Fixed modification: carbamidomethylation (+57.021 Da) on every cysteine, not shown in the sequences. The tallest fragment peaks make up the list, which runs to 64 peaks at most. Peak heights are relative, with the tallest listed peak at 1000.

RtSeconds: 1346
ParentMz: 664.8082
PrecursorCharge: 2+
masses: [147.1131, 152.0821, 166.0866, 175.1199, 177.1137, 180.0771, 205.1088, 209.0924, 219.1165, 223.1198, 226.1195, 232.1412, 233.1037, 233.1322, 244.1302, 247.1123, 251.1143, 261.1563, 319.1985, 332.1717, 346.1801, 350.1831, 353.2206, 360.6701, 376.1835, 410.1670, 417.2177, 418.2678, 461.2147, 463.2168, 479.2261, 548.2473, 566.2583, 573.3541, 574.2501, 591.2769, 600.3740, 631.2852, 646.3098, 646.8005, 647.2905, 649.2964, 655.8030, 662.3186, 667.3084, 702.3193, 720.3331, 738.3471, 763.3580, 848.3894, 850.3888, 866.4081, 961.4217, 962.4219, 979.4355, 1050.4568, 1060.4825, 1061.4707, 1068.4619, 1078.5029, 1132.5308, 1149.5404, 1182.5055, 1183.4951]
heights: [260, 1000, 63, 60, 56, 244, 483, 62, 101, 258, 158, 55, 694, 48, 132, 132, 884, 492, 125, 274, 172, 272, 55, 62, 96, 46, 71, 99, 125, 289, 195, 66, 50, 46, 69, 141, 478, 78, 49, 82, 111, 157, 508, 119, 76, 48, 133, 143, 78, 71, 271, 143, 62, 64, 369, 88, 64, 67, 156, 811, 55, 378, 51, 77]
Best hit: [Acetyl]-HAVESTAQSDNK, 75%
Identified fragments: 147.11 y1 +K, 261.16 y2 +N, 376.18 y3 +D, 463.22 y4 +S, 591.28 y5 +Q, 662.32 y6 +A, 763.36 y7 +T, 850.39 y8 +S, 979.44 y9 +E, 1078.50 y10 +V, 1149.54 y11 +A, 180.08 b1 +[Acetyl]-H, 251.11 b2 +A, 350.18 b3 +V, 479.23 b4 +E, 566.26 b5 +S, 667.31 b6 +T, 738.35 b7 +A, 866.41 b8 +Q, 1068.46 b10 +SD, 1182.51 b11 +N, 244.13 y2-NH3, 574.25 y5-NH3, 961.42 y9-H2O, 1061.47 y10-NH3, 233.10 b2-H2O, 332.17 b3-H2O, 461.21 b4-H2O, 548.25 b5-H2O, 649.30 b6-H2O, 720.33 b7-H2O, 360.67 b7-H2O^2+, 848.39 b8-H2O, 1050.46 b10-H2O, 152.08 a1, 223.12 a2, 655.80 precursor-H2O^2+, 962.42 y9-H2O iso1

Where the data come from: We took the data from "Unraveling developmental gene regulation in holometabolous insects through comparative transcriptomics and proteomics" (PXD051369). The origin of the sample is Bombyx mori. Experimental condition: material: whole animal; time: pupa, day 3 post-pupation; stage: pupa. Digested with trypsin. Fragment spectra were generated by HCD and measured on Orbitrap Exploris 480.